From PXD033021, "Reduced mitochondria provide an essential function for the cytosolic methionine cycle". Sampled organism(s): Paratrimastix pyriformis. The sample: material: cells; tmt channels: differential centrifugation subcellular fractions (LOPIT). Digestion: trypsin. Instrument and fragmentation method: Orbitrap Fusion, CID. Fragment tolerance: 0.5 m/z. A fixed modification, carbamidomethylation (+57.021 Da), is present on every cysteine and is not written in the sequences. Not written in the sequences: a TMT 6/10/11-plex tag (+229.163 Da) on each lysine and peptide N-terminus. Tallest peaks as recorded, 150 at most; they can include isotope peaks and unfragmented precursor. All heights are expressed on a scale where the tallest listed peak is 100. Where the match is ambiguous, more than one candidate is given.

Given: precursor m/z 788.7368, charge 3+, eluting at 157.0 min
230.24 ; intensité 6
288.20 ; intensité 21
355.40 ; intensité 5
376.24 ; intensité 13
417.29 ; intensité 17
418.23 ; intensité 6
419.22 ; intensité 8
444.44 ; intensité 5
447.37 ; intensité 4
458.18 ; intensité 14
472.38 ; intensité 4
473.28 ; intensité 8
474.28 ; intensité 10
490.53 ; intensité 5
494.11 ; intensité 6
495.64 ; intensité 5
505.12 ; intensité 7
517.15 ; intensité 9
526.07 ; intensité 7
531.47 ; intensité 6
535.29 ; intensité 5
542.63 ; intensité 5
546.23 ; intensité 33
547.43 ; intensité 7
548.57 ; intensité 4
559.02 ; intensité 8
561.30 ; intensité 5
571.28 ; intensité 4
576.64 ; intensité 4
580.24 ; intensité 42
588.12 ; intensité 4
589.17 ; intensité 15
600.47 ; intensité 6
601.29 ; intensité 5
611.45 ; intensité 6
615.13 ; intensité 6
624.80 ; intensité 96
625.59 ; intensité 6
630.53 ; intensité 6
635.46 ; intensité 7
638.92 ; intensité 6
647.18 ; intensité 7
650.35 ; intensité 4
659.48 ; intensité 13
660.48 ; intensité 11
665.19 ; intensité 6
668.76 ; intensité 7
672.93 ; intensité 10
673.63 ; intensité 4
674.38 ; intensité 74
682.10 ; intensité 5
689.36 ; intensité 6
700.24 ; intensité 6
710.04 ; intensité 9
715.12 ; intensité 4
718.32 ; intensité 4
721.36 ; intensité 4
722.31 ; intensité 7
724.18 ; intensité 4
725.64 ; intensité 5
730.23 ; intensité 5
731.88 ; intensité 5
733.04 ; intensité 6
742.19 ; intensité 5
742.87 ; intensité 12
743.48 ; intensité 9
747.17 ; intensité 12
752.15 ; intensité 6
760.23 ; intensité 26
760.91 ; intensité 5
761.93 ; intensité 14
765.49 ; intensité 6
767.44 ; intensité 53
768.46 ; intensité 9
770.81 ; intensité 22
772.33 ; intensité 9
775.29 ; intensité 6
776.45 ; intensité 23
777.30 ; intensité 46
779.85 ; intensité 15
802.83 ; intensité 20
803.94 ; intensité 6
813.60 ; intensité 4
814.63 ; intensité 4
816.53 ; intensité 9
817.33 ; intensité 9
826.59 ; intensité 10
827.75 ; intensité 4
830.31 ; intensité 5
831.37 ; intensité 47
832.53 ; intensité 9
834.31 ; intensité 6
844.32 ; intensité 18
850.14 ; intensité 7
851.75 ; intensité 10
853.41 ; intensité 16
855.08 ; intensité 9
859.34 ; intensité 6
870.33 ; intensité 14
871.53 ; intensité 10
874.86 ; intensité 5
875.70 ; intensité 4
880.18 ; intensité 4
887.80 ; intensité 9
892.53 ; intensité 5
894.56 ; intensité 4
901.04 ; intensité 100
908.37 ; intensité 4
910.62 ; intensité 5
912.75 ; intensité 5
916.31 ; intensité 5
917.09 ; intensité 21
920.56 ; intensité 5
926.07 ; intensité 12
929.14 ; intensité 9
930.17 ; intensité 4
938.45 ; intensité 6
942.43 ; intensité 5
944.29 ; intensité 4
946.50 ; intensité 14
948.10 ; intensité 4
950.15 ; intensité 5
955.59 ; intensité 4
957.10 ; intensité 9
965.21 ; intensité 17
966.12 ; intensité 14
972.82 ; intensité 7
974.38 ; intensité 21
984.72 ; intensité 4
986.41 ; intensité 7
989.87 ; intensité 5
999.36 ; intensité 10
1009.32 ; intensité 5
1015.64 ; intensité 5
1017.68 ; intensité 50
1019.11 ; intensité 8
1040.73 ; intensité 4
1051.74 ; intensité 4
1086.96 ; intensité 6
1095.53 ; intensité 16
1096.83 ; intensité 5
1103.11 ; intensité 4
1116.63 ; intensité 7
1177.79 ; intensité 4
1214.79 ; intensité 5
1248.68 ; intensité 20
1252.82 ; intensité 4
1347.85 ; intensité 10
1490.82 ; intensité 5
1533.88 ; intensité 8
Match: EVPDFESSGAVWATLEEIR
Confidence in the match: very strong
Molecular formula: C103[13C]4H163N24[15N]O35
Monoisotopic mass: 2363.1848 Da
Error: +1.6 ppm
Backbone bonds with an ion: 13 of 18
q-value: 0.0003
Protein: NUDIX hydrolase (PAPYR_3022, A0ABQ8UQJ5)
Protein's organism: Paratrimastix pyriformis
Precursor neutral mass: 2363.189 Da
Order not fixed by the main ion series: E1-V2, P3-F5, S7-G9
Peak labels: 288.20 y2; 417.29 y3; 546.23 y4; 659.48 y5; 760.23 y6; 831.37 y7; 1017.68 y8; 1116.63 y9; 559.02 y9(2+); 710.04 y13(2+); 458.18 b2; 817.33 b5; 946.50 b6; 589.17 b9(2+); 1248.68 b10; 624.80 b10(2+); 1347.85 b11; 674.38 b11(2+); 1533.88 b12; 767.44 b12(2+); 802.83 b13(2+); 853.41 b14(2+); 974.38 b16(2+); 1095.53 b18(2+); 743.48 y6-NH3; 580.24 b9-H2O(2+); 901.04 b15-H2O(2+); 418.23 y3 M+1; 832.53 y7 M+1